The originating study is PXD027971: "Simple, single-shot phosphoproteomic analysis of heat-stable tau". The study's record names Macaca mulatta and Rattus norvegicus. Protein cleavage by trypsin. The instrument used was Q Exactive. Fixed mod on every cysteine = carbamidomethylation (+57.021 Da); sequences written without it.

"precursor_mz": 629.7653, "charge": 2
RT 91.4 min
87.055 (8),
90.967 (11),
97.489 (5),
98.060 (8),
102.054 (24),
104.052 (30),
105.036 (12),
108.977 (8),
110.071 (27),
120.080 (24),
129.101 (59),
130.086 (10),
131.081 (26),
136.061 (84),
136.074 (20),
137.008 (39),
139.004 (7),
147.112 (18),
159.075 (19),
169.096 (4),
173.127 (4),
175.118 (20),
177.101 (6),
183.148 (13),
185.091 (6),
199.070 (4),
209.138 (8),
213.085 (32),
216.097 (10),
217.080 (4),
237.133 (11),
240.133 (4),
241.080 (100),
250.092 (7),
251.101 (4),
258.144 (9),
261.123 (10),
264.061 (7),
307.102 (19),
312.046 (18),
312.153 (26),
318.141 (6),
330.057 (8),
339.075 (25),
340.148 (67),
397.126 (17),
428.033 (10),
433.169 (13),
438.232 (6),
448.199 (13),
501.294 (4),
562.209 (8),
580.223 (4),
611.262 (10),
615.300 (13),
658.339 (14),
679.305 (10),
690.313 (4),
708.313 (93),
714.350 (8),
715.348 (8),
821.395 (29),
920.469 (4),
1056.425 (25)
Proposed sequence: (+42.01)-S(+79.97)EVLPYGDEK (99%)
Cleavages seen: 6 of 9
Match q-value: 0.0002
Observed mass: 1257.516 Da
Stretches of unproven order: S1-E2, G7-E9
Identified fragments: 241.080 b2-H3PO4; 708.313 y6; 340.148 b3-H3PO4; 129.101 y1-H2O; 821.395 y7; 102.054 Imm-E; 136.074 Imm-Y; 147.112 y1; 433.169 int PYGD; 448.199 y4; 611.262 y5; 130.086 y1-NH3; 258.144 y2-H2O; 562.209 int PYGDE; 318.141 int PYG; 920.469 y8